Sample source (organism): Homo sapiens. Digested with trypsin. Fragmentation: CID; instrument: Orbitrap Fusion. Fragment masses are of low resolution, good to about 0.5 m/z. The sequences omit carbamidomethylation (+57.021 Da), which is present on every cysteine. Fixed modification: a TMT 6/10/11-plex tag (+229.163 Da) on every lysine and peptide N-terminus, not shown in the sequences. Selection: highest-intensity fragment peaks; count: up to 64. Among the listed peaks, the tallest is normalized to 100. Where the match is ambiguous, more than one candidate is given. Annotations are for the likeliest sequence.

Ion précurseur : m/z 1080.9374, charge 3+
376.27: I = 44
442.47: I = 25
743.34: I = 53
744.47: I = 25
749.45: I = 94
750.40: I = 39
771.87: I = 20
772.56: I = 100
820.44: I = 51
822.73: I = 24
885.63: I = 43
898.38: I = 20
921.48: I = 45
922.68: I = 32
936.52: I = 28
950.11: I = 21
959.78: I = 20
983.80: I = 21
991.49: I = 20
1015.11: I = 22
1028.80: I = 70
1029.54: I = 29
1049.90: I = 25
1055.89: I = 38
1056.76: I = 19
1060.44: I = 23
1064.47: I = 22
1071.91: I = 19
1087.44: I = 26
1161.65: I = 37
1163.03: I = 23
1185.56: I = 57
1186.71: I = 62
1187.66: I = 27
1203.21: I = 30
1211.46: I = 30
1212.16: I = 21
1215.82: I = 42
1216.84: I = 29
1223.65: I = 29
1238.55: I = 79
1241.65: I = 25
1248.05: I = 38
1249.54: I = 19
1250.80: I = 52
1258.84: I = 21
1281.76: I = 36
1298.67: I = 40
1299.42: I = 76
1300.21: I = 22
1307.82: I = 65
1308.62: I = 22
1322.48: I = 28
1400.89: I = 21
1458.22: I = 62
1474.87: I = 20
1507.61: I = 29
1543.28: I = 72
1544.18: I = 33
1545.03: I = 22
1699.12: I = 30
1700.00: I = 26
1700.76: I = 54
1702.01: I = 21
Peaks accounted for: 376.27 [y1], 749.45 [y4], 820.44 [y5], 921.48 [y6], 1215.82 [y8], 1028.80 [y13 2+], 1249.54 [y17 2+], 442.47 [b2], 743.34 [b5], 771.87 [b10 2+], 1087.44 [b15 2+], 1211.46 [b17 2+], 1185.56 [b9 or y16 2+], 744.47 [b5 M+1], 750.40 [y4 M+1], 922.68 [y6 M+1], 1216.84 [y8 M+1]
Top hit: VLSVDESIIKPEQEFFTAPFEK
Est. probability: 99%
Calculated mass: 3239.7938 Da | Precursor mass error: -1.1 ppm | Cleavages seen: 10 of 21 | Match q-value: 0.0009 | Source protein: Anoctamin-6 (ANO6, Q4KMQ2) | Measured neutral mass: 3239.790 Da | Residues the ladder does not order: V1-L2, S3-D5, E6-I9, P11-E14, P19-E21